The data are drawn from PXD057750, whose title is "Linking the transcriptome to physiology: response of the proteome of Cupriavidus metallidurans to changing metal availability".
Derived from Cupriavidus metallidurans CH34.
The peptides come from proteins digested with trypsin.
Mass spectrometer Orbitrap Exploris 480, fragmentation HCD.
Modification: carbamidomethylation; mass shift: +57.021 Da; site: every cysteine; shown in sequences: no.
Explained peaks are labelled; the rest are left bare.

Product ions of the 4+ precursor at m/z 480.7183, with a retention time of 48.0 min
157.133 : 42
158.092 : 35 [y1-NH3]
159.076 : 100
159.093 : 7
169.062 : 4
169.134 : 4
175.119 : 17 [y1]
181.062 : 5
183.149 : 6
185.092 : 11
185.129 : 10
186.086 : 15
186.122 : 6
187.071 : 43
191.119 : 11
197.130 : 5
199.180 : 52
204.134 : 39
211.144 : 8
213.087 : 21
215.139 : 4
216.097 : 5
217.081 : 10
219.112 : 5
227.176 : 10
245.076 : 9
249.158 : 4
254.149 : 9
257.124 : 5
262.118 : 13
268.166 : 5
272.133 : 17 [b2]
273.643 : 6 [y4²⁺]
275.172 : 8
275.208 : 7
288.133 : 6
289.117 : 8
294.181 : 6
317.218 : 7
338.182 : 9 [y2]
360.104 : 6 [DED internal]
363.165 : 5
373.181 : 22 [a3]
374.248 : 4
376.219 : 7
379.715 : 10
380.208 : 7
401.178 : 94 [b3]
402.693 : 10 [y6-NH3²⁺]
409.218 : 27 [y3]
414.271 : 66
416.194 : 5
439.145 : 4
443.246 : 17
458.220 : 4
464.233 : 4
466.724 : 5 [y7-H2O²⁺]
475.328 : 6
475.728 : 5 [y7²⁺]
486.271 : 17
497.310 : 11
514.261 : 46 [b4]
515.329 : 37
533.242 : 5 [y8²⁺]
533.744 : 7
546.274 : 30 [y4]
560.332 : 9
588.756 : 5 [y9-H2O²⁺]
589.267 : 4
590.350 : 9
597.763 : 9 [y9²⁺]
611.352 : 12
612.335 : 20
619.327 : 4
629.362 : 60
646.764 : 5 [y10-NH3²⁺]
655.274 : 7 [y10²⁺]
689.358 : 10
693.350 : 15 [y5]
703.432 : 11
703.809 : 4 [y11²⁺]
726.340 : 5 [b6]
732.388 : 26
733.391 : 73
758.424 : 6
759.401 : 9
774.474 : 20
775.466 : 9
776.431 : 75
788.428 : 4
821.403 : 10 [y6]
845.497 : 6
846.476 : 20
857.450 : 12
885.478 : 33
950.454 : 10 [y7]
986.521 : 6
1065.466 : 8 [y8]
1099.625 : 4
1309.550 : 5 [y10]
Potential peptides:
1. RDELPDEDEQFHAYR [near certain, 99%]
Modified residues: none; Chemical formula: C82H118N24O30; Calculated mass: 1918.8446 Da; Share of listed intensity explained: 26%; Cleavages seen: 13 of 14; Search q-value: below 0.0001; Protein: Phosphoenolpyruvate-protein phosphotransferase (ptsI, Q1LRU4); Protein's organism: Cupriavidus metallidurans; Precursor neutral mass: 1918.844 Da; Residues whose order the peaks leave open: R1-D2
Apparently also in the isolation window: AIGTLTPVEADAKR (3+, m/z 481.27): 185.129 = b2 | 374.248 = y3 | 689.358 = y6 | 788.428 = y7 | 885.478 = y8 | 986.521 = y9